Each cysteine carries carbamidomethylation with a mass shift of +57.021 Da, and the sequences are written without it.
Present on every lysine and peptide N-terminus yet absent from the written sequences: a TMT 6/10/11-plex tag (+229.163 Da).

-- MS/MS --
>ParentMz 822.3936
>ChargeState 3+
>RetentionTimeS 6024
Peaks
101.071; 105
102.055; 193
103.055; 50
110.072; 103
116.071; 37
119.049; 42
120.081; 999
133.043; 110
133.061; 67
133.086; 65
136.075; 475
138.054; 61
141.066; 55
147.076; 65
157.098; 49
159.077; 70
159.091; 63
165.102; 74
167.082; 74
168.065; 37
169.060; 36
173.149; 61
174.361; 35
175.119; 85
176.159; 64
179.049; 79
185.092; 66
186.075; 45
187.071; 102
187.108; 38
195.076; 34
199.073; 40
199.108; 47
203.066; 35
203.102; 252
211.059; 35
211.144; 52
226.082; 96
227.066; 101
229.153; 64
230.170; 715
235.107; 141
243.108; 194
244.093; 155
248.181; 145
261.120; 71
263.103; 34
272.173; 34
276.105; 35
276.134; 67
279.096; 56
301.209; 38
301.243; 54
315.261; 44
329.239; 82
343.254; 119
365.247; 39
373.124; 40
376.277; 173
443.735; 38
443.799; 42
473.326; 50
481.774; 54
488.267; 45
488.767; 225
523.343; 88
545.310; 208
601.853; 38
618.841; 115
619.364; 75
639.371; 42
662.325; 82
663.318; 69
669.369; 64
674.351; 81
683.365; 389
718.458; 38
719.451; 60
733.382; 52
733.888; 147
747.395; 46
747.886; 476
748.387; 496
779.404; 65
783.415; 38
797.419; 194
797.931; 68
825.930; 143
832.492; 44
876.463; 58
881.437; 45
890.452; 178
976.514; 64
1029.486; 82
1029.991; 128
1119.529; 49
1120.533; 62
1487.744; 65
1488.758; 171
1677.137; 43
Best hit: KNCDLFEEVGEYDFQN (0.99)
Modified residues: only the fixed ones
Monoisotopic mass: 2464.1622 Da
Precursor mass error: -1.3 ppm
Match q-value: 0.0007
Protein match: Albumin (ALB, P35747)
Species: Equus caballus
Measured neutral mass: 2464.159 Da
Order not shown by the fragments: K1-D4, Y12-F14
Fragment assignments: 133.06: y1 +N, 261.12: y2 +Q, 488.77: b4²⁺, 545.31: b5²⁺ +L, 618.84: b6²⁺ +F, 683.37: b7²⁺ +E, 747.89: b8²⁺ +E, 797.42: b9²⁺ +V, 825.93: b10²⁺ +G, 890.45: b11²⁺ +E, 243.11: y2-H2O, 244.09: y2-NH3, 101.07: Q immonium, 102.06: E immonium, 120.08: F immonium, 133.04: C(cam) immonium, 136.08: Y immonium, 230.17: intact tag, 748.39: b8²⁺+i

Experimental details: Taxonomy: Equus caballus. Sample conditions: material: saliva; mixed conditions: acute abdominal disease and healthy horses with pooled internal standard. Proteins were cut into peptides with trypsin. Instrument used: Q Exactive Plus.